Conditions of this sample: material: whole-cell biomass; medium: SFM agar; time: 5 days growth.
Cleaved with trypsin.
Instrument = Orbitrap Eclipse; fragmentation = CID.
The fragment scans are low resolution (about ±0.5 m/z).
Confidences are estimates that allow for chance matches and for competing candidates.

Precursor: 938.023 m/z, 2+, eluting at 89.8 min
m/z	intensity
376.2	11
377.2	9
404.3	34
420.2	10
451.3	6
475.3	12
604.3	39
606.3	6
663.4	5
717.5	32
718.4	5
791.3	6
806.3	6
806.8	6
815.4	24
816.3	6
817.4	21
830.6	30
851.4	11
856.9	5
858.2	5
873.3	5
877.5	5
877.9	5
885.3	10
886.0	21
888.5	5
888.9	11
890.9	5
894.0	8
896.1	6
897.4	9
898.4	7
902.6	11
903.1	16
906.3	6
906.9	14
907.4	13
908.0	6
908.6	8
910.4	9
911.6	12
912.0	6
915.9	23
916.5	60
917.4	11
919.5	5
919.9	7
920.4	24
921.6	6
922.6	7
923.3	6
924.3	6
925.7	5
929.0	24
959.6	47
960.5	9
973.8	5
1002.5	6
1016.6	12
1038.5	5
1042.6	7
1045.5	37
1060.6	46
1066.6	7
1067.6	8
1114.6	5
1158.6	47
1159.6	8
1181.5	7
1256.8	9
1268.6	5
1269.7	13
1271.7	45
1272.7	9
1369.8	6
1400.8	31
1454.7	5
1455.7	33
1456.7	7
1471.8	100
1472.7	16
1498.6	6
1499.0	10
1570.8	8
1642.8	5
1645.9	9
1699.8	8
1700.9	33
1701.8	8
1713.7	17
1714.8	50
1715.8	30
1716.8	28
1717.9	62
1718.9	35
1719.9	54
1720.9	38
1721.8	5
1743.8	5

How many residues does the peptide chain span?
The peptide has 14 residues.

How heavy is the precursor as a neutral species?
It comes to 1874.031 Da, via (m/z − 1.00728) × 2.

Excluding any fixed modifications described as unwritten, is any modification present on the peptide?
Yes, it bears a TMTpro tag on the N-terminus.

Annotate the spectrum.
y3+ at 377.2, y6+ at 718.4, y7+ at 815.4, y8+ at 916.5, y9+ at 1045.5, y10+ at 1158.6, y11+ at 1271.7, y12+ at 1400.8, y13+ at 1471.8, b1+ at 404.3, b2+ at 475.3, b3+ at 604.3, b4+ at 717.5, b5+ at 830.6, b6+ at 959.6, b7+ at 1060.6, b9+ at 1256.8, b10+ at 1369.8, b11+ at 1499.0, b13+ at 1700.9, y13-NH3+ at 1454.7, b7-H2O+ at 1042.6, a1+ at 376.2, precursor-H2O++ at 929.0, y7+ isotope at 816.3, y8+ isotope at 917.4, b6+ isotope at 960.5, y10+ isotope at 1159.6, y11+ isotope at 1272.7, y13+ isotope at 1472.7, b13+ isotope at 1701.8

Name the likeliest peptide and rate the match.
{"(tmtpro)-VAELLETPVIESDR": "near certain, 99%"}

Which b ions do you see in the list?
b1, b2, b3, b4, b5, b6, b7, b9, b10, b11 and b13.

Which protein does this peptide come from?
Phosphoenolpyruvate carboxylase (ppc, A0A291Q9V6), residues 159 to 172.